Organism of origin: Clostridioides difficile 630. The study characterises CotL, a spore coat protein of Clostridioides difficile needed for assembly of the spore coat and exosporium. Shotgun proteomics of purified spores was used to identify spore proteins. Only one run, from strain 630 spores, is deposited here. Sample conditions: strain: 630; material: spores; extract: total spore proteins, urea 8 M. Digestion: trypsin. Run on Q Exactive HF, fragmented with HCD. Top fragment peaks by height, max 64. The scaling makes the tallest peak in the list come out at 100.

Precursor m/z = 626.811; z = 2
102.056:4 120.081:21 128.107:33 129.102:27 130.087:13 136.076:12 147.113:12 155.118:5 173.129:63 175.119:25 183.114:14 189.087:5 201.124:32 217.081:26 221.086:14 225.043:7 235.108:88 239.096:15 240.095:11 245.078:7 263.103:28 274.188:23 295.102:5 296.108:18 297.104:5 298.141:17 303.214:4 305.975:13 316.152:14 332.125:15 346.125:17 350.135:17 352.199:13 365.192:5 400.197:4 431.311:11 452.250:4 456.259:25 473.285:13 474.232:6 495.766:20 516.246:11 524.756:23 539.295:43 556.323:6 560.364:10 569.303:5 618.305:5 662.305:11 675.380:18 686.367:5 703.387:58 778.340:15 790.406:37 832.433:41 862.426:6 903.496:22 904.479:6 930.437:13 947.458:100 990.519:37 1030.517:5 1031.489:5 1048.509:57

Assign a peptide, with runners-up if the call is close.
{"DFSLDDEKRK": "99%"}

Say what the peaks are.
[(147.113, "y1"), (303.214, "y2"), (431.311, "y3"), (675.380, "y5"), (790.406, "y6"), (903.496, "y7"), (452.250, "y7^2+"), (990.519, "y8"), (495.766, "y8^2+"), (569.303, "y9^2+"), (263.103, "b2"), (350.135, "b3"), (129.102, "y1-18"), (130.087, "y1-17"), (332.125, "b3-18"), (235.108, "a2"), (618.305, "precursor-17^2+"), (298.141, "int(SLD-18)"), (316.152, "int(SLD)"), (102.056, "E immonium"), (120.081, "F immonium")]

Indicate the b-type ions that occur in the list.
b2 and b3.

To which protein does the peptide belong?
ABC-type transport system, permease (CD630_15270, Q18C46), residues 142 to 151.